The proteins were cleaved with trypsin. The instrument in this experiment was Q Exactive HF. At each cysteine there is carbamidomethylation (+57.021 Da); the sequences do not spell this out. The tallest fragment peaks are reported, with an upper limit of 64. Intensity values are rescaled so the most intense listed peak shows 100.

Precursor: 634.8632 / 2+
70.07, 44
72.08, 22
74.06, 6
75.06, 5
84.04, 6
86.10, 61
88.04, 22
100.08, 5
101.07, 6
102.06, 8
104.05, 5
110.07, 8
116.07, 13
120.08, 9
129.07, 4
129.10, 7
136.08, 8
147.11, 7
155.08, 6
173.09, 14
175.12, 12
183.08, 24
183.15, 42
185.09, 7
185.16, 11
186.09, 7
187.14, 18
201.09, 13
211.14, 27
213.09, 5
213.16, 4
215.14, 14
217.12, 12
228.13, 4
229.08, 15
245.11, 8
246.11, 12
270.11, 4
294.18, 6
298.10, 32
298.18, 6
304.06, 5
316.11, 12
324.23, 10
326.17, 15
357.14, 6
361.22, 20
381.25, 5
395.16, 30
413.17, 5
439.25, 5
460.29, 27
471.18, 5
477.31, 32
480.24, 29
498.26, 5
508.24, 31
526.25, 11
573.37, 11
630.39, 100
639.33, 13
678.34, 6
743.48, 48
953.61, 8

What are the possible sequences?
EADPILGIVSVR [almost certain, 99%]

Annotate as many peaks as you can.
175.12 is y1 | 361.22 is y3 | 460.29 is y4 | 573.37 is y5 | 630.39 is y6 | 743.48 is y7 | 953.61 is y9 | 477.31 is y9(2+) | 201.09 is b2 | 316.11 is b3 | 413.17 is b4 | 526.25 is b5 | 639.33 is b6 | 183.08 is b2-18 | 298.10 is b3-18 | 395.16 is b4-18 | 508.24 is b5-18 | 678.34 is b7-18 | 102.06 is a1 | 173.09 is a2 | 498.26 is a5 | 183.15 is internal-PI-28 | 185.09 is internal-DP-28 | 185.16 is internal-IV-28 | 211.14 is internal-PI | 213.09 is internal-DP | 213.16 is internal-IV | 324.23 is internal-PIL | 326.17 is internal-DPI | 381.25 is internal-PILG | 439.25 is internal-DPIL | 70.07 is P immonium | 72.08 is V immonium | 84.04 is E-18 immonium | 86.10 is L/I immonium | 88.04 is D immonium

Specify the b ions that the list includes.
b2, b3, b4, b5 and b6.

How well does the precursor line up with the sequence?
Since the calculated m/z is 634.8641, the error works out to -1.4 ppm.

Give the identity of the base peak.
Assignment for m/z 630.39: y6, i.e. the last 6 residues (GIVSVR), charge 1+.

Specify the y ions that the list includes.
y1, y3, y4, y5, y6, y7 and y9.